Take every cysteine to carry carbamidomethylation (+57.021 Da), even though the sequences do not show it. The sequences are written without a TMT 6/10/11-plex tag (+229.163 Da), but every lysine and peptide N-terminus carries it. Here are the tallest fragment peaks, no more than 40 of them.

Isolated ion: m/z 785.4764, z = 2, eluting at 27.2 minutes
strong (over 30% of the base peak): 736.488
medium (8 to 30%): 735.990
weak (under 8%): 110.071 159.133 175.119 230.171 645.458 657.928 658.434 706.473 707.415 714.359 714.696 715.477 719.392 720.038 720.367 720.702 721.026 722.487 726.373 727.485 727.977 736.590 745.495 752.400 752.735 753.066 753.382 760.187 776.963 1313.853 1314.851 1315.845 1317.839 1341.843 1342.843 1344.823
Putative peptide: NKGS[Phospho]LKR
P(correct): 90%
Other contenders: -
Mods: phosphorylation on S4; Monoisotopic mass: 1568.9372 Da; Intensity explained: 56%; Protein: Tyrosine-protein phosphatase non-receptor type 6 (Ptpn6, P29351); Species: Mus musculus; Order not fixed by the main ion series: N1-S4, L5-K6
Assigned peaks:
175.119  y1
230.171  whole tag
645.458  y3
736.488  prec-H3PO4^2
776.963  prec-NH3^2

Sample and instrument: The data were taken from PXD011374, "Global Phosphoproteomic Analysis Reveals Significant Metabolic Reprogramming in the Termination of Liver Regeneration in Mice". The sample analysed here came from Mus musculus. Liver lysed in 8 M urea, reduced, alkylated and trypsin-digested. Peptides TMT-labelled and pooled, fractionated by high-pH reverse-phase HPLC into 12 fractions, IMAC phosphopeptide enrichment, then LC-MS/MS on a Q Exactive Plus. Sample conditions: material: liver; extract: phosphopeptides (IMAC enrichment). Protease: trypsin. Acquired on Q Exactive Plus with HCD.